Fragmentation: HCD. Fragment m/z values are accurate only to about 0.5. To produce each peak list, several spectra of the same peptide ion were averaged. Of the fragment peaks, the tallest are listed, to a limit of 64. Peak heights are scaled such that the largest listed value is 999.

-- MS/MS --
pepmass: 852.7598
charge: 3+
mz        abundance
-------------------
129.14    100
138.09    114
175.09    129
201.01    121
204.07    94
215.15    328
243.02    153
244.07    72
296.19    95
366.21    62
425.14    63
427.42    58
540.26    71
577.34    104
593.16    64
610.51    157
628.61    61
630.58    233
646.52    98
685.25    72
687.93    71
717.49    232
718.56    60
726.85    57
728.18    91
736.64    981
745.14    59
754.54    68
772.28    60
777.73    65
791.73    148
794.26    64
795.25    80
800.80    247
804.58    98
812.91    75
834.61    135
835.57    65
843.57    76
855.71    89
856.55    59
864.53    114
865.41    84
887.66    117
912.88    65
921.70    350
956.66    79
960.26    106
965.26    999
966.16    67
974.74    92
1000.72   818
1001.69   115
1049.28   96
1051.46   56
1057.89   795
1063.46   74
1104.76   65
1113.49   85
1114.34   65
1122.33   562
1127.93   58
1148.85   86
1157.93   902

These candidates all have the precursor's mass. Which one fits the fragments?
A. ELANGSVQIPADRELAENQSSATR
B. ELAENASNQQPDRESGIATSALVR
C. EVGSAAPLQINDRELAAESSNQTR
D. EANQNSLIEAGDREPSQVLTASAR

It's B: ELAENASNQQPDRESGIATSALVR. Matches (b and y ions) = 6 for A, 22 for B, 3 for C and 10 for D.

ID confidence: almost certain, 99%
Fragment annotation:
965.26	y18^2+
736.64	y14^2+
1157.93	y22^2+
1000.72	y19^2+
1057.89	y20^2+
1122.33	y21^2+
921.70	y17^2+
215.15	a2
800.80	y15^2+
630.58	y12^2+
717.49	y7
243.02	b2
791.73	b14^2+ or y15-18^2+
175.09	y1
887.66	y9
646.52	y6
296.19	b3-18
974.74	y10
855.71	y16-18^2+ or b16-17^2+
687.93	y13^2+
540.26	b5-17
425.14	b4-18
718.56	y7 isotope
772.28	y22^3+